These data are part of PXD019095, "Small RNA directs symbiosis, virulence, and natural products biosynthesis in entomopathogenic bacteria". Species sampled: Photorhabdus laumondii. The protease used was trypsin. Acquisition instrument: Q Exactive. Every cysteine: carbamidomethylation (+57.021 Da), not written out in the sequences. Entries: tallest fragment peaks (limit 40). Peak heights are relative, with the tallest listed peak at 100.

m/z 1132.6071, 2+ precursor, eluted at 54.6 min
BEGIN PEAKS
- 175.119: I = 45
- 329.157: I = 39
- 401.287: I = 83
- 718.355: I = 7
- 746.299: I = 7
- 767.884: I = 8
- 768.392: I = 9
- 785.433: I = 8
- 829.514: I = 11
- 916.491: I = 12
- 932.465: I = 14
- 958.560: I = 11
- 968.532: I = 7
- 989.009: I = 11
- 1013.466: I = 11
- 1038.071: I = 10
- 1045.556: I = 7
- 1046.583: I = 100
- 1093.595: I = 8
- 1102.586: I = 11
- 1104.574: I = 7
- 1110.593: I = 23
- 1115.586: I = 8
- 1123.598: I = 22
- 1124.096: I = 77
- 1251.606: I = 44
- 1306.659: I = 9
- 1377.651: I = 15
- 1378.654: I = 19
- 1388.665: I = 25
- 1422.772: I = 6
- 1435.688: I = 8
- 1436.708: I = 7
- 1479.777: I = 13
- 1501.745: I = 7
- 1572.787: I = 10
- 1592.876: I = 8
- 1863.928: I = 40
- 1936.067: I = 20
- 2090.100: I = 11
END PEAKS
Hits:
1. GDRPFVLGPTHEEVITDLIR (0.99)
Mods: none; Formula: C101H162N28O31; Calculated monoisotopic mass: 2263.1961 Da; Explained intensity: 74%; Bonds covered: 11 of 19; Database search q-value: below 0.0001; Protein match: Proline--tRNA ligase (proS, Q7N8M7); Species: Photorhabdus laumondii; Order taken from the database: G1-D2, P4-V6, P9-E12, I15-D17
Annotation: 175.119 (y1) | 329.157 (b3) | 401.287 (y3) | 718.355 (b13^2+) | 767.884 (b14^2+) | 768.392 (b14^2+ M+1) | 785.433 (b7) | 829.514 (y7) | 932.465 (b17^2+) | 958.560 (y8) | 968.532 (y17^2+) | 989.009 (b18^2+) | 1038.071 (y18-NH3^2+) | 1045.556 (b19^2+) | 1046.583 (y18^2+) | 1123.598 (p-H2O^2+) | 1124.096 (p-NH3^2+) | 1306.659 (b12) | 1422.772 (y12) | 1435.688 (b13) | 1436.708 (b13 M+1) | 1479.777 (y13) | 1592.876 (y14) | 1863.928 (b17) | 1936.067 (y17) | 2090.100 (b19)